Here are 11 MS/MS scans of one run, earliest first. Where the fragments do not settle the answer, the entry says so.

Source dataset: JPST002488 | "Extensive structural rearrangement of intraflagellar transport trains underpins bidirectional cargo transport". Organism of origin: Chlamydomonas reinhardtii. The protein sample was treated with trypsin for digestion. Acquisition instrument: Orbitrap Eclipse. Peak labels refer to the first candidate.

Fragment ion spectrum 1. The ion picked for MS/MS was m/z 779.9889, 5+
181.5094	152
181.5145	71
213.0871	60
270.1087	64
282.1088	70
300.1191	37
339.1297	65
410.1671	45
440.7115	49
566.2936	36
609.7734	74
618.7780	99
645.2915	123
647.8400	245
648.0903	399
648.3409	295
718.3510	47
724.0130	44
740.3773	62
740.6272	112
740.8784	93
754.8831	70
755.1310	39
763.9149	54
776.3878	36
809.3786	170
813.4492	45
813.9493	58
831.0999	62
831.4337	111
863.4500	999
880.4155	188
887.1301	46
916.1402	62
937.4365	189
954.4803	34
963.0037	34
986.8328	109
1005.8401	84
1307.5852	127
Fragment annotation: none
Ranked matches: unknown
Several fragments fit a peptide of similar m/z: VPPSGGAGGEAGPDSAPPTPRDPSDVPFTSPRPAAAAVWR (5+), giving b7 at 566.2936, b10 at 809.3786, b11 at 880.4155, b12 at 937.4365, b16 at 1307.5852

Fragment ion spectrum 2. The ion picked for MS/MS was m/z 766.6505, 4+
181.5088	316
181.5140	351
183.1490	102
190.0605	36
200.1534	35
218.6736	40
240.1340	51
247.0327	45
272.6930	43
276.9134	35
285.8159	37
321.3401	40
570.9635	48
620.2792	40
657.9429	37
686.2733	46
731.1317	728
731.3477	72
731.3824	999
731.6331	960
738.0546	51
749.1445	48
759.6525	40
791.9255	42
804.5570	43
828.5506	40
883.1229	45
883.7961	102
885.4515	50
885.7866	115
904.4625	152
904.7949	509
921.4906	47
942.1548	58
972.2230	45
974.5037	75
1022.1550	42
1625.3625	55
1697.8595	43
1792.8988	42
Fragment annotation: none
Ranked matches: no peptide assigned

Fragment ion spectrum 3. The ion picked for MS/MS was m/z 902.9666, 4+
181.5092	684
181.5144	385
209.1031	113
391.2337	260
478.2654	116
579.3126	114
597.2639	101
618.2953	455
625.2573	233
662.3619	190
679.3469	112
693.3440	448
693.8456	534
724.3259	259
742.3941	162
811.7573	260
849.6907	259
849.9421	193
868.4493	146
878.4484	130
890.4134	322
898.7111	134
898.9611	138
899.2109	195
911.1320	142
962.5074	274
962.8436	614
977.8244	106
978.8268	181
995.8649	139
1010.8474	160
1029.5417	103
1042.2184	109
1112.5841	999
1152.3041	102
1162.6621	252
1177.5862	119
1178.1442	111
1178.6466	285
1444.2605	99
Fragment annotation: none
Ranked matches: not identified

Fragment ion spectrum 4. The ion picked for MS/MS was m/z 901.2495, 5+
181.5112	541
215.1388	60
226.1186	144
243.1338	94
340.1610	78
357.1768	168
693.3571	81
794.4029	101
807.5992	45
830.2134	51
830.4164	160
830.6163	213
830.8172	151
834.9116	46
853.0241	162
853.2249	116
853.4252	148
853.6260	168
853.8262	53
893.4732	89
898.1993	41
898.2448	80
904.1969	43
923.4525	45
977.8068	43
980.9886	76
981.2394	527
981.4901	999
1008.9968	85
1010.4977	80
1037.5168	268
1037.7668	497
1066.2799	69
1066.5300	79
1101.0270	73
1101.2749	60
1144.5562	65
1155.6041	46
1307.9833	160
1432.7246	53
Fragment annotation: none
Ranked matches: none found

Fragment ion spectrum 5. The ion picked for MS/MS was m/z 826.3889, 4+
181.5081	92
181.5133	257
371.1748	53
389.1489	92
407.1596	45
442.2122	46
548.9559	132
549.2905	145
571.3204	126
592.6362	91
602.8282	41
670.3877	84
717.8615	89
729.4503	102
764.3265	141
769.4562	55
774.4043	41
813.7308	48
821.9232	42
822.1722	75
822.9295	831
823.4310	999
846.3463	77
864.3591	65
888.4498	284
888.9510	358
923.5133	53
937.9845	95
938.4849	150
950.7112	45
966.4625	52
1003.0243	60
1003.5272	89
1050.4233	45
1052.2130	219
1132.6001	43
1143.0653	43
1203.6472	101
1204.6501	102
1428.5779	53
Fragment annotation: none
Ranked matches: no peptide assigned

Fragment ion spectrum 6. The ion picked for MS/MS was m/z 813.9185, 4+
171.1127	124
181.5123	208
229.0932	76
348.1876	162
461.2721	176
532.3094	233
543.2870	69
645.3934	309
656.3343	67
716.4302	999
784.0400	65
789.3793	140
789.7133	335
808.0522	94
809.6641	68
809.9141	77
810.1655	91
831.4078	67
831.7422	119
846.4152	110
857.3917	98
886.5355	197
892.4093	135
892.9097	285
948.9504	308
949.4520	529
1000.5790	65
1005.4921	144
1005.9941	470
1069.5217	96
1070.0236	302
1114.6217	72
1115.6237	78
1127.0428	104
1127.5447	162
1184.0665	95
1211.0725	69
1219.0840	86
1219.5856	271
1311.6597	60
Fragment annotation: none
Ranked matches: unassigned
Several fragments fit a peptide of similar m/z: VAVEMVTEARDHDQMALIQNNAVALALNSK (4+), giving b2 at 171.1127, y3 at 348.1876, y4 at 461.2721, y5 at 532.3094, y6 at 645.3934, y7 at 716.4302, y9 at 886.5355, y10 at 1000.5790, y11 at 1114.6217

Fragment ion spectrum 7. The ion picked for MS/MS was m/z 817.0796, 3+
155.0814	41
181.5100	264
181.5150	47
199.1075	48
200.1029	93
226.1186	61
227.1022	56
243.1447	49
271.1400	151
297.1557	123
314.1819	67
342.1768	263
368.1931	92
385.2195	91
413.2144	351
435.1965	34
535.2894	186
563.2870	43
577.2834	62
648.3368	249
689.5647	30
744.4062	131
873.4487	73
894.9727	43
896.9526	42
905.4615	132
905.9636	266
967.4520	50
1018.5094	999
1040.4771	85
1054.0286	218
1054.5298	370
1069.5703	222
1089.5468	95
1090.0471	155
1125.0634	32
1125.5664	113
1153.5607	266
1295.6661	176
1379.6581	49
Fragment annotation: none
Ranked matches: none found

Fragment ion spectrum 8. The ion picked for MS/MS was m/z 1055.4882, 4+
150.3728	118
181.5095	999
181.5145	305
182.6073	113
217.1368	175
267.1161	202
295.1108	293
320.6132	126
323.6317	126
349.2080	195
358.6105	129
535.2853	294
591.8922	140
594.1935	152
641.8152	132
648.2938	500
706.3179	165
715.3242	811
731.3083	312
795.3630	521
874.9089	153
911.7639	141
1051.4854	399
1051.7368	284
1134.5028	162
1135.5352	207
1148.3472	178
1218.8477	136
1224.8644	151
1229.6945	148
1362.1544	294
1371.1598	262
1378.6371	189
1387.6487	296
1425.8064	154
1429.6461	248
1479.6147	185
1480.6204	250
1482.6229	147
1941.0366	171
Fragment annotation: none
Ranked matches: unidentified

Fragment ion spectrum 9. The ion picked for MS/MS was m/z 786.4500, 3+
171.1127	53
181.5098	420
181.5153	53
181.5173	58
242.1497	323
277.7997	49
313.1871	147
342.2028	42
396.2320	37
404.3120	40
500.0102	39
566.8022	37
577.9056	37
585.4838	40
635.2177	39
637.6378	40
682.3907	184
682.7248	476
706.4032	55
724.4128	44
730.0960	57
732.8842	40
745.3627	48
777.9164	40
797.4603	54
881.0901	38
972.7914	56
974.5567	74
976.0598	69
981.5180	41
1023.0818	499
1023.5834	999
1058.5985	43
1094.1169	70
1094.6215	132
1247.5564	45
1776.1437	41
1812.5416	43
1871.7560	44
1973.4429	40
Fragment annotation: b2 at 171.1127, b3 at 242.1497, b4 at 313.1871, internal-EVL at 342.2028, b15-H2O(2+) at 706.4032, y14(2+) at 797.4603, y18(2+) at 974.5567, y19(2+) at 1023.0818, y19(2+) iso1 at 1023.5834, y20(2+) at 1058.5985, y21(2+) at 1094.1169, y21(2+) iso1 at 1094.6215
Ranked matches: {"AVAAPGPSLAEVLRPEALMPVLR": "60%"}

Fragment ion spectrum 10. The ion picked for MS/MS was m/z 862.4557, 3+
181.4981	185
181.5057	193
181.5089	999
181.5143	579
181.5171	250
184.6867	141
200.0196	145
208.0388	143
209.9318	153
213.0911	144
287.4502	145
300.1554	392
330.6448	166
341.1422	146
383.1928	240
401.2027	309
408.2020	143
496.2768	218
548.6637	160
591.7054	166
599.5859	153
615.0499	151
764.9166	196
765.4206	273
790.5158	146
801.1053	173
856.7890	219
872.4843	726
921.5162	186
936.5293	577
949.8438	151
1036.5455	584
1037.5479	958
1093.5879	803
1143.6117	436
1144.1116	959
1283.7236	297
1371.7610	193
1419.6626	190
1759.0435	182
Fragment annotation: b3 at 300.1554, b4-H2O at 383.1928, b4 at 401.2027, b5-H2O at 496.2768, y14(2+) at 764.9166, y14(2+) iso1 at 765.4206, p-NH3(3+) at 856.7890, y17(2+) at 921.5162, y8 at 936.5293, y19(2+) at 1036.5455, y21(2+) at 1143.6117, y21(2+) iso1 at 1144.1116, y11 at 1283.7236
Ranked matches: {"DALTIDDVTIGTSPHLPGFSLLFR": "90%"}
Mods: none; Order taken from the database: D1-L3, V8-I10, G11-S13, P14-L16, P17-R24

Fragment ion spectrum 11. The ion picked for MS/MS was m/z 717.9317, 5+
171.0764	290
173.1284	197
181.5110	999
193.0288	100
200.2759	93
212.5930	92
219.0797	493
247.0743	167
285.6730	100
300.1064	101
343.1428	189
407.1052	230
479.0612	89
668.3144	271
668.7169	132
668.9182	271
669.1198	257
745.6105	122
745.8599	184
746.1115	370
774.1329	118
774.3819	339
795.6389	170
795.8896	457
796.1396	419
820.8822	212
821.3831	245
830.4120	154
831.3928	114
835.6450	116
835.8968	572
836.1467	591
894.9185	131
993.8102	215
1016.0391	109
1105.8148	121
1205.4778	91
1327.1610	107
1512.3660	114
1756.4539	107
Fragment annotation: a2 at 219.0797, b2 at 247.0743, b3 at 407.1052, y11(2+) at 668.3144, y28(5+) at 668.7169, y28(5+) iso1 at 668.9182, y28(5+) iso2 at 669.1198, y14(2+) at 820.8822, y14(2+) iso1 at 821.3831, y25(3+) at 993.8102
Ranked matches: {"DMC[Carbamidomethyl]SLPDDHPLKELFFSAFDAAM[Oxidation]FHDLLMR": "45%", "DMC[Carbamidomethyl]SLPDDHPLKELFFSAFDAAMFHDLLM[Oxidation]R": "15%"}
The site of the modification is ambiguous.